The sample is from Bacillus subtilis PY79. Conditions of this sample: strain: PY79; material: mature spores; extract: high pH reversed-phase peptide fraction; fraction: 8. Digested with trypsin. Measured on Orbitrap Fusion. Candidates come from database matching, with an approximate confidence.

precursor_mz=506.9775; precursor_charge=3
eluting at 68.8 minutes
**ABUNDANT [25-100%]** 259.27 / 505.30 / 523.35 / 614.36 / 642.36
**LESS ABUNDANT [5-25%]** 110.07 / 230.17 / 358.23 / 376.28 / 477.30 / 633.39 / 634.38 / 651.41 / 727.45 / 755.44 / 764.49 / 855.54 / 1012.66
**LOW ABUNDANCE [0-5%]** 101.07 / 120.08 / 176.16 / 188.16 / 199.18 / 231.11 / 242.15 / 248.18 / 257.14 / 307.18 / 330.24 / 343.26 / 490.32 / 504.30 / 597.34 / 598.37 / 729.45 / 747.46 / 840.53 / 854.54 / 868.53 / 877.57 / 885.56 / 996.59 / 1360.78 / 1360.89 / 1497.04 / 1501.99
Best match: [+229.1629]-QFHLLQFK[+229.1629], 99%
Mods: a TMT 6/10/11-plex tag on the N-terminus and a TMT 6/10/11-plex tag on K8
Formula: C68[13C]8H117N15[15N]2O15
Calculated monoisotopic mass: 1517.9124 Da
Precursor mass error: -1.1 ppm
Bond coverage: 7 of 7
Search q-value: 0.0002
Protein match: Ribosome maturation factor RimM (rimM, O31740)
Protein positions: 63-70
Neutral mass: 1517.911 Da
Residues the ladder does not order: none
What each peak is: 376.28 is y1; 523.35 is y2; 651.41 is y3; 764.49 is y4; 877.57 is y5; 358.23 is b1; 505.30 is b2; 642.36 is b3; 755.44 is b4; 868.53 is b5; 996.59 is b6; 633.39 is y3-18; 634.38 is y3-17; 747.46 is y4-17; 330.24 is a1; 477.30 is a2; 614.36 is a3; 727.45 is a4; 840.53 is a5; 242.15 is LQ internal; 101.07 is imm Q; 110.07 is imm H; 120.08 is imm F; 230.17 is intact tag